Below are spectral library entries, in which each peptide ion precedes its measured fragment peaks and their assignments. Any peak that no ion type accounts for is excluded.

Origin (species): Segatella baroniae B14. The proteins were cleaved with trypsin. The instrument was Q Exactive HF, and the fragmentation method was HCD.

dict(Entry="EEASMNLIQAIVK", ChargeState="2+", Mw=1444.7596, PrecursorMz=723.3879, msms=[(102.055, 24.0, "a1"), (104.053, 27.0, "imm. M"), (129.102, 31.6, "y1-H2O"), (130.086, 23.1, "y1-NH3"), (147.113, 43.7, "y1"), (231.097, 57.8, "a2"), (241.081, 48.9, "b2-H2O"), (246.181, 38.0, "y2"), (259.092, 52.2, "b2"), (312.118, 31.9, "b3-H2O"), (313.188, 25.6, "int. IQA"), (399.151, 45.8, "b4-H2O"), (430.302, 43.4, "y4"), (541.331, 22.6, "y5-NH3"), (558.362, 65.0, "y5"), (671.446, 92.8, "y6"), (757.313, 33.1, "b7-H2O"), (784.529, 49.2, "y7"), (898.574, 100.0, "y8"), (1029.615, 39.8, "y9"), (1116.643, 55.0, "y10"), (1187.685, 51.4, "y11")])
Confidence: very strong